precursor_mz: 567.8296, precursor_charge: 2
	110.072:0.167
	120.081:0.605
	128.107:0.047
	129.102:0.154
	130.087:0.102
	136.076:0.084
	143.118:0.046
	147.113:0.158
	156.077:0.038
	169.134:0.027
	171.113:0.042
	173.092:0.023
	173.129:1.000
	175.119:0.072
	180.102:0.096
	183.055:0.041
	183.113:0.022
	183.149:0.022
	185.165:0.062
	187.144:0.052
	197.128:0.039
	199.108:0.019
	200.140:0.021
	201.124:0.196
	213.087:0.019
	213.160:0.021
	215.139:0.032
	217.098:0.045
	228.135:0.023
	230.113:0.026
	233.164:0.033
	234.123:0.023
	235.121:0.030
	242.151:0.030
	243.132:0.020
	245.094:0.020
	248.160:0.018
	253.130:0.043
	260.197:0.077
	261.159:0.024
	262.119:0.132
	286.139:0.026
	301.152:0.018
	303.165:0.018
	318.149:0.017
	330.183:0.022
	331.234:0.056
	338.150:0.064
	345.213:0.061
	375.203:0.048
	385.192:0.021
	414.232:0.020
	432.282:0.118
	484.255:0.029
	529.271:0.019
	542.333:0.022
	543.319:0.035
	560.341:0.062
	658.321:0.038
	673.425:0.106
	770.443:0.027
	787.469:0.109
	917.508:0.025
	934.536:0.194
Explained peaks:
- y1, 147.113
- y2, 260.197
- y3, 331.234
- y4, 432.282
- y5, 560.341
- y6, 673.425
- y7, 787.469
- y8, 934.536
- b2, 201.124
- y1-H2O, 129.102
- y1-NH3, 130.087
- y5-H2O, 542.333
- y5-NH3, 543.319
- y7-NH3, 770.443
- y8-NH3, 917.508
- b2-H2O, 183.113
- b3-H2O, 330.183
- a2, 173.129
- internal TA, 173.092
- internal NL-CO, 200.140
- internal NL, 228.135
- internal QT, 230.113
- internal IF-CO, 233.164
- internal FN-CO, 234.123
- internal LQ, 242.151
- internal IF, 261.159
- internal FN, 262.119
- internal QTA, 301.152
- internal IFN, 375.203
- internal LQTA, 414.232
- imm(F), 120.081
Assignment: SIFNLQTALK 99%
Mods: none | Molecular formula: C52H87N13O15 | Mass error: +0.2 ppm | Bonds covered: 8 of 9 | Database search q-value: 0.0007 | Order not fixed by the main ion series: S1-I2

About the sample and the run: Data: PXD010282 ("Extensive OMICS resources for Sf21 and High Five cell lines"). The study's record names Spodoptera frugiperda and Trichoplusia ni. Experimental condition: strain: Sf21; material: cells; extract: tryptic peptides, high pH reversed-phase prefractionated; method: MaxQuant Andromeda peak list, HCD FTMS. The sample was digested using trypsin. Fragments with a clear isotope pattern were recalculated as singly charged ions.